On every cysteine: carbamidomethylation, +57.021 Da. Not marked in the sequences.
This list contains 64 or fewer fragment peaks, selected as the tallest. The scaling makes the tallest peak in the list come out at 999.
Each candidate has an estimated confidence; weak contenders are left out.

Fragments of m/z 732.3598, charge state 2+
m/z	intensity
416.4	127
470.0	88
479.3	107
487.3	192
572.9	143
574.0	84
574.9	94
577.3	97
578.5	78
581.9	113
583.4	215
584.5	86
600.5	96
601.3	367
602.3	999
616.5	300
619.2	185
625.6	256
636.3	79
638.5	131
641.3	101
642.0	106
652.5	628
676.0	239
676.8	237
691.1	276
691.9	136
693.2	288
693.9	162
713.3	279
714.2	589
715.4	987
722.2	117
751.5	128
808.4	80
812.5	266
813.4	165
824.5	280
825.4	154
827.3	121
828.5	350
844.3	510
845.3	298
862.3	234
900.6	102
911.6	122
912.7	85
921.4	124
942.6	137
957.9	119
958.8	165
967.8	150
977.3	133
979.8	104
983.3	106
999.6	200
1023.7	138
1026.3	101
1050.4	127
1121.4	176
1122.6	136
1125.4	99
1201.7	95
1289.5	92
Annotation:
416.4 y3
487.3 y4
602.3 y5
715.4 y6
828.5 y7
942.6 y8
999.6 y9
1201.7 y11
601.3 y11++
636.3 b6
977.3 b9
1289.5 b12
619.2 b6-NH3
844.3 b8-H2O
845.3 b8-H2O M+1
Interpretation: FDSDGNLIDAQIR
Chance of being right: 0.99
Other contenders: none found
Modifications: none; Calculated mass: 1462.7052 Da; Mass error: -0.1 ppm; Intensity explained: 36%; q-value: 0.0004; Source protein: Probable NADPH:quinone oxidoreductase 1 (Os01g0953600, Q941Z0); Protein positions: 164-176; Species: Oryza sativa; Measured neutral mass: 1462.705 Da

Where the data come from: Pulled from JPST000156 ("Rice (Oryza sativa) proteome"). The biological material was derived from Oryza sativa. Shotgun proteogenomics of undifferentiated cultured rice cells to build a proteome database that maps peptides to the rice genome and finds novel gene features. Tryptic digests were analysed unfractionated or after strong cation exchange or isoelectric focusing fractionation. Sample conditions: material: undifferentiated cultured cells; extract: tryptic digest. The proteins were cleaved with trypsin. The spectra were recorded on LTQ Orbitrap. Fragments were measured at unit resolution, so match them within 0.5 m/z.